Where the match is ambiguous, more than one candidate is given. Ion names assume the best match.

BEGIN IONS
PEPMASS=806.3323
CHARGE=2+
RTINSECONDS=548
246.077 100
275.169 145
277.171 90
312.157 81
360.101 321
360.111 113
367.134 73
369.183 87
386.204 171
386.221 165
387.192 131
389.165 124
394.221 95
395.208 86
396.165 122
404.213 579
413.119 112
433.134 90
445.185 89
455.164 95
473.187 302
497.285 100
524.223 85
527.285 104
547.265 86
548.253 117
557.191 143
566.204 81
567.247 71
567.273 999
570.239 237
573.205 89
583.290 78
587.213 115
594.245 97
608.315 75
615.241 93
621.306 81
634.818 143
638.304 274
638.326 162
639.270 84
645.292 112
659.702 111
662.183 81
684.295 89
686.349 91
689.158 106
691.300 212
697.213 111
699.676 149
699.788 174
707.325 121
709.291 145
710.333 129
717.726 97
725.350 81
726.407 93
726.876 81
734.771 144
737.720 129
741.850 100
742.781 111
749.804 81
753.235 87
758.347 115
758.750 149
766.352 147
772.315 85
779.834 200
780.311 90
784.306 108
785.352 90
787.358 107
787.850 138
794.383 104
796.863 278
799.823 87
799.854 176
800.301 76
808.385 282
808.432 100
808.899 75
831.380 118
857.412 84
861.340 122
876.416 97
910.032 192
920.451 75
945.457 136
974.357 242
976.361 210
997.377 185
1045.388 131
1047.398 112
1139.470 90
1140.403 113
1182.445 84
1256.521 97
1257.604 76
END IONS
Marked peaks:
275.17: y2
404.21: y3
567.27: y4
638.30: y5
1139.47: y10
570.24: y10(2+)
691.30: y12(2+)
360.10: b3
473.19: b4
1045.39: b10
386.20: y3-H2O
Candidate sequences:
  DDEIAAHC[Trioxidation]AAYEQK (prob. 0.45)
Measured neutral mass: 1610.650 Da

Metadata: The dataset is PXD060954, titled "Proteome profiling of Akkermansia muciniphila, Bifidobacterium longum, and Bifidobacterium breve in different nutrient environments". Material from Akkermansia muciniphila ATCC BAA-835 was analysed. Experimental condition: strain: ATCC BAA-835; treatment: monoculture; medium: BHI base medium; material: cell pellet; time: 24 h. Cleavage enzyme: trypsin. Data were collected on timsTOF Pro.